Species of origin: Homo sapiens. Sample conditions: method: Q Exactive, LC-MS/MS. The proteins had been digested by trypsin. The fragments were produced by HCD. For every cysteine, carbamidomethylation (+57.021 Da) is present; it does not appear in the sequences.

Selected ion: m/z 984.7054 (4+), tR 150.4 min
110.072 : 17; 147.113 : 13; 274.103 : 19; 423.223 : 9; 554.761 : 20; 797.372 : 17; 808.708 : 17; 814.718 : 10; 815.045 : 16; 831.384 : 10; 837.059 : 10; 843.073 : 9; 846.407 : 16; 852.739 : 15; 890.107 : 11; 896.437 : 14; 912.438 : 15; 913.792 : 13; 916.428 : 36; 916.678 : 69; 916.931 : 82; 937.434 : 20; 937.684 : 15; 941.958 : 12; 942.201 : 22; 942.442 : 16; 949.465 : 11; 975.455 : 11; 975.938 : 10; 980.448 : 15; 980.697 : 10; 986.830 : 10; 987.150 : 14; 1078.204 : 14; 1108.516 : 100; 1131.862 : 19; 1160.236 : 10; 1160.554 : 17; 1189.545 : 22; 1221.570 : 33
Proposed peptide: GDTPSSCCIINNSN(+0.98)GNRTIVLHDTSLPDVSATDFEK
ID confidence: 35%
Also possible: GDTPSSCCIIN(+0.98)NSNGNRTIVLHDTSLPDVSATDFEK (5%); GDTPSSCCIINN(+0.98)SNGNRTIVLHDTSLPDVSATDFEK (5%); GDTPSSCCIINNSNGN(+0.98)RTIVLHDTSLPDVSATDFEK (5%)
The peaks do not settle the modification site.
Peak assignments, taking the likeliest candidate:
147.113  y1
423.223  y3
797.372  y7
896.437  y8
1108.516  y10
554.761  y10^2+
831.384  y15^2+
986.830  y27^3+
1221.570  y33^3+
916.428  y33^4+
274.103  b3
980.448  p-17^4+
110.072  imm H
916.678  y33^4+ isotope
916.931  y33^4+ 2nd isotope
980.697  p-17^4+ isotope